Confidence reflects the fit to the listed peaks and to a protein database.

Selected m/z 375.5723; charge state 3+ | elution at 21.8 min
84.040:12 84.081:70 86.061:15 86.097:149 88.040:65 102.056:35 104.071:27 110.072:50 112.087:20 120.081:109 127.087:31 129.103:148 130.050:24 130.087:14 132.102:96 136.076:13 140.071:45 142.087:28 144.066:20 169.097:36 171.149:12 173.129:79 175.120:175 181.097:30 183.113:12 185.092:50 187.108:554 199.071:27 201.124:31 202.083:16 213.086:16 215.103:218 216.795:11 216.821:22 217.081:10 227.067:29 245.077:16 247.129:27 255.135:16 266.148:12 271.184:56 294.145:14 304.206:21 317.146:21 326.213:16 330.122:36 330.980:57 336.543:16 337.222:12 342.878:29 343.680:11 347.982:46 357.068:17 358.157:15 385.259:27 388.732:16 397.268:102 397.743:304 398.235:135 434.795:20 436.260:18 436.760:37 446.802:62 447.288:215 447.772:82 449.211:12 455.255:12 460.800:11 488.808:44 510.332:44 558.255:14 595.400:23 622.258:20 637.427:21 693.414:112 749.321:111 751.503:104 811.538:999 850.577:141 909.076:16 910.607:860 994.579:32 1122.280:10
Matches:
1) DVVPKVRRR (moderate)
Peak annotations:
y6: 811.538
y7: 910.607
a2: 187.108
b2: 215.103
y1: 175.120
K-NH3 immonium: 84.081
a1: 88.040
y6+++: 271.184
int. PKVRR: 637.427
y7+++: 304.206
R-NH3 immonium: 112.087

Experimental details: The sample derives from Homo sapiens. Sample conditions: extract: MHC class I immunoprecipitated peptides. Protease treatment was omitted before the peptides were measured. Acquired on orbitrap.